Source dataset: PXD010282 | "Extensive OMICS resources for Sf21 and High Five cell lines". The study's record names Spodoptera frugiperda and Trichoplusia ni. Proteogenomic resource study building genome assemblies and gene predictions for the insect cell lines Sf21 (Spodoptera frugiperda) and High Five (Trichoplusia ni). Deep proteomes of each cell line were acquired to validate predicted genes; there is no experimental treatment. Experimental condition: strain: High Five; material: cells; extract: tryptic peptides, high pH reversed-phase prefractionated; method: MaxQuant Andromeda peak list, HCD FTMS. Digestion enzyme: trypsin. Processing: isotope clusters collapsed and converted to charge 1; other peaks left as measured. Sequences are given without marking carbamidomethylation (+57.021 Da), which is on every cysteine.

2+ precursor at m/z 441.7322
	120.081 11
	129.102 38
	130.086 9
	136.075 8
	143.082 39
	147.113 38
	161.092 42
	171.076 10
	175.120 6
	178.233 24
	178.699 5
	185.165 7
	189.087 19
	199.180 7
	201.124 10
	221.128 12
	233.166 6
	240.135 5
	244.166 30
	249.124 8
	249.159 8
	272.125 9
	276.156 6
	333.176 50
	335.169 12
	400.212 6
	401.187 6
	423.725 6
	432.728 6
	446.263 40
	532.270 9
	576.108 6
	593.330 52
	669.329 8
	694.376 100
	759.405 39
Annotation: y1 +K at 147.113, y2 +E at 276.156, y3 +G at 333.176, y4 +I at 446.263, y5 +F at 593.330, y6 +T at 694.376, b2 +ST at 189.087, y1-H2O at 129.102, y1-NH3 at 130.086, b2-H2O at 171.076, b3-H2O at 272.125, b5-H2O at 532.270, a2 at 161.092, precursor-H2O^2 at 432.728, internal-TF-CO at 221.128, internal-TF at 249.124, Imm-F at 120.081
Peptide: STTFIGEK
Match probability: 0.99
Elemental formula: C39H63N9O14
Mass error: +0.5 ppm
Matched intensity: 66%
Bond coverage: 6 of 7
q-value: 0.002
Neutral mass: 881.450 Da
Cleavage: one end was not made by the enzyme
Residues the ladder does not order: S1-T2